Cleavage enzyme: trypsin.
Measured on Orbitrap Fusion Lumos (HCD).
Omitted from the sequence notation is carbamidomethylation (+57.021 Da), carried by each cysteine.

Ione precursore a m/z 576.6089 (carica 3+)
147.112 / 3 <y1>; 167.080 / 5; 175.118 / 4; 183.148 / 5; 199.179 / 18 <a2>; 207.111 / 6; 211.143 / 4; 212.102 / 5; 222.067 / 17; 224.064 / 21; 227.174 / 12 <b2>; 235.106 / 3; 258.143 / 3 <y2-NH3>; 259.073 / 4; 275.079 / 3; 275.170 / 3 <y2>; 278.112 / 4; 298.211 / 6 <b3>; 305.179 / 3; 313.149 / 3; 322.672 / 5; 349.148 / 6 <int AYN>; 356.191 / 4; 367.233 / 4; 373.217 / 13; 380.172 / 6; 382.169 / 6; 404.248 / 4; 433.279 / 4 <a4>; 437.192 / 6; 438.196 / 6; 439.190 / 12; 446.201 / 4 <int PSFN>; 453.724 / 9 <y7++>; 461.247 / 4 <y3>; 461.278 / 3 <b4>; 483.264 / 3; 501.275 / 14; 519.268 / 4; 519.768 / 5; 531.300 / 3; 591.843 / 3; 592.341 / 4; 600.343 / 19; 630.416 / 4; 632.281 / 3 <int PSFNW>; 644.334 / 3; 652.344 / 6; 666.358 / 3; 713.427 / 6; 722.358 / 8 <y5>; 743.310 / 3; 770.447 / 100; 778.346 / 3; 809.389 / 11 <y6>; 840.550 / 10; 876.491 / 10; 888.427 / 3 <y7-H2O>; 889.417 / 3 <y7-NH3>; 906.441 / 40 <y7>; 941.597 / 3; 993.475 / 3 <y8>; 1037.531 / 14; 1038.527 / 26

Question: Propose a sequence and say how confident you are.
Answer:
#1 LLAYNCSPSFNWQK, almost certain, 99%

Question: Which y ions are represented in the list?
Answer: y1, y2, y3, y5, y6, y7 and y8.

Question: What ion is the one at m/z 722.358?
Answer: The signal at m/z 722.358 corresponds to y5, namely the last 5 residues (FNWQK), charge 1+.

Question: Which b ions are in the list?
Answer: b2, b3 and b4.

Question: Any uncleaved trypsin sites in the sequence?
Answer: No, none.